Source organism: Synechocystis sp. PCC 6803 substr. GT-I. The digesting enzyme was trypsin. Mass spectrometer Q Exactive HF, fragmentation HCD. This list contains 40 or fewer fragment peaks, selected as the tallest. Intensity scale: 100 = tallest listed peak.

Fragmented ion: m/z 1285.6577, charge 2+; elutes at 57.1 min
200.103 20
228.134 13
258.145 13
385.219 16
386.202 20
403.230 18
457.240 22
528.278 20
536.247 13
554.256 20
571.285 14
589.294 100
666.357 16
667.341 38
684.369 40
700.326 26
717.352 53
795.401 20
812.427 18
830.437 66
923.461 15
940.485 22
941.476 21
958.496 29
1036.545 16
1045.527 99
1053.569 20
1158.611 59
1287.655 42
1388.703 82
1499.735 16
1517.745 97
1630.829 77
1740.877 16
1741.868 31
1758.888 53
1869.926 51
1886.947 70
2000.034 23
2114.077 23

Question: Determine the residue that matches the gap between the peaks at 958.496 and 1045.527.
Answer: Spacing 87.031 -> serine (S), residue mass 87.032.

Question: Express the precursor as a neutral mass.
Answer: A neutral mass of 2569.301 Da follows from (m/z − 1.00728) × 2.

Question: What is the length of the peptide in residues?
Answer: Its length is 23 residues.

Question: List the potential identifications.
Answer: GVAQTNIQQLETELSQLQGEQQK
Match confidence: very high, 99%
Could also be: none found

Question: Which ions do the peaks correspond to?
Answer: 403.23: y3, 589.29: y5, 717.35: y6, 830.44: y7, 958.50: y8, 1045.53: y9, 1158.61: y10, 1287.66: y11, 1388.70: y12, 1517.75: y13, 1630.83: y14, 1758.89: y15, 1886.95: y16, 2000.03: y17, 2114.08: y18, 228.13: b3, 457.24: b5, 571.29: b6, 684.37: b7, 812.43: b8, 940.49: b9, 1053.57: b10, 1740.88: b16, 258.15: y2-NH3, 385.22: y3-H2O, 386.20: y3-NH3, 700.33: y6-NH3, 941.48: y8-NH3, 1499.74: y13-H2O, 1741.87: y15-NH3, 1869.93: y16-NH3, 554.26: b6-NH3, 666.36: b7-H2O, 667.34: b7-NH3, 795.40: b8-NH3, 923.46: b9-NH3, 1036.55: b10-NH3, 200.10: int. AQ

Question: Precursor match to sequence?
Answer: The expected m/z is 1285.6565, making the error +1.0 ppm.